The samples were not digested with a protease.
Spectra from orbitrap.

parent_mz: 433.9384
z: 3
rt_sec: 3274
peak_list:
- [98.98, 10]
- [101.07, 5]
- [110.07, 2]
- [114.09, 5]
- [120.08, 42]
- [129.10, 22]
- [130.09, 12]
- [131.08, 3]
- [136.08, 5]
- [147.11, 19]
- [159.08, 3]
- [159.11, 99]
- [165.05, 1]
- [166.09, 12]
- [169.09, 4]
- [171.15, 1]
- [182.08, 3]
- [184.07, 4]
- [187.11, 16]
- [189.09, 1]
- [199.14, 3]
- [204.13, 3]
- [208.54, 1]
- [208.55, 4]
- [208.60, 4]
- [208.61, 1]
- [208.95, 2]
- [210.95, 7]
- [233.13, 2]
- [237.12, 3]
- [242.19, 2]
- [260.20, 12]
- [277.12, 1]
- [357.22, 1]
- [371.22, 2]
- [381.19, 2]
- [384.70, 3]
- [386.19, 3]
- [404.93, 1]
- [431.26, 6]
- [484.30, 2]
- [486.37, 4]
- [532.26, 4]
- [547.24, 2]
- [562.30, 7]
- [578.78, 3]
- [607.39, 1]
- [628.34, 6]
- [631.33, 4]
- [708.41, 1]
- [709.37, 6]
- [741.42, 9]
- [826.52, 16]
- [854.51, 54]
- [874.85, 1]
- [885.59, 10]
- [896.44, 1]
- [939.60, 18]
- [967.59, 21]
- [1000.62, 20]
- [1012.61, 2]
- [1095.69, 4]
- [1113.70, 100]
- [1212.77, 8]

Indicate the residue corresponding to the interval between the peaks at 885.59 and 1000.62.
The spacing comes out at 115.03. That corresponds to aspartate (D), residue mass 115.03.

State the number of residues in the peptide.
11 residues long.

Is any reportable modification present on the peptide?
No, none.

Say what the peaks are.
  147.11 y1 +K
  260.20 y2 +I
  486.37 y4 +LI
  885.59 y7 +RKD
  1000.62 y8 +D
  1113.70 y9 +I
  1212.77 y10 +V
  404.93 y10^3+
  187.11 b2 +SV
  129.10 y1-H2O
  130.09 y1-NH3
  242.19 y2-H2O
  1095.69 y9-H2O
  159.11 a2

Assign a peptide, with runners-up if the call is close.
1) SVIDRKDLIIK (0.99)